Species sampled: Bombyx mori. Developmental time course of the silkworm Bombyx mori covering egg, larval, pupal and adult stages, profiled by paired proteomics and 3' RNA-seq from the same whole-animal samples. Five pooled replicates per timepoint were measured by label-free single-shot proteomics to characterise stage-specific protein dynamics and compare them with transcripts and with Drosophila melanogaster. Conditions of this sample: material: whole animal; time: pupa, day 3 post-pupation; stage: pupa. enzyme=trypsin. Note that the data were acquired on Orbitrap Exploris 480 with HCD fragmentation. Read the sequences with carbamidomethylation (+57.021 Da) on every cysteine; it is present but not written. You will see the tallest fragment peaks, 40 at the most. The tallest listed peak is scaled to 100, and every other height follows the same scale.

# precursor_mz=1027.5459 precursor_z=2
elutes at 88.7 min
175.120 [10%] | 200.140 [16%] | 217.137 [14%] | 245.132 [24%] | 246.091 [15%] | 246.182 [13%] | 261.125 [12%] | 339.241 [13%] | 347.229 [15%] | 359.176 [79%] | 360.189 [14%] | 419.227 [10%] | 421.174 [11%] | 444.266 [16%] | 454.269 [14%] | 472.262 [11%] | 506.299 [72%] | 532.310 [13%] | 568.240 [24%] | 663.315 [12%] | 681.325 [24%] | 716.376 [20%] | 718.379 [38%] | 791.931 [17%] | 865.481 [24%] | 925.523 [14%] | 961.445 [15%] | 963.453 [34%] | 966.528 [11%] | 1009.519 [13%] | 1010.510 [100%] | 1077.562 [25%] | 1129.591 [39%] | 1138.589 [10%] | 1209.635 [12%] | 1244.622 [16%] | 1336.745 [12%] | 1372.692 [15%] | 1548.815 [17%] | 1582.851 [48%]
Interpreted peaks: 217.14: a2; 245.13: b2; 246.09: int(MN); 246.18: y2; 261.13: int(PY); 339.24: int(PLK); 359.18: b3; 444.27: a4; 454.27: int(PLKD); 472.26: b4; 506.30: y4; 718.38: y6; 791.93: y14++; 925.52: b8; 1129.59: y10; 1244.62: y11; 1336.75: b12; 1548.82: b14; 1582.85: y14
Peptide: IMNIPLKDPTNVPDPYVK, very likely
Calculated monoisotopic mass: 2053.0918 Da
Precursor error: -7.1 ppm
Intensity explained: 53%
Bond coverage: 8 of 17
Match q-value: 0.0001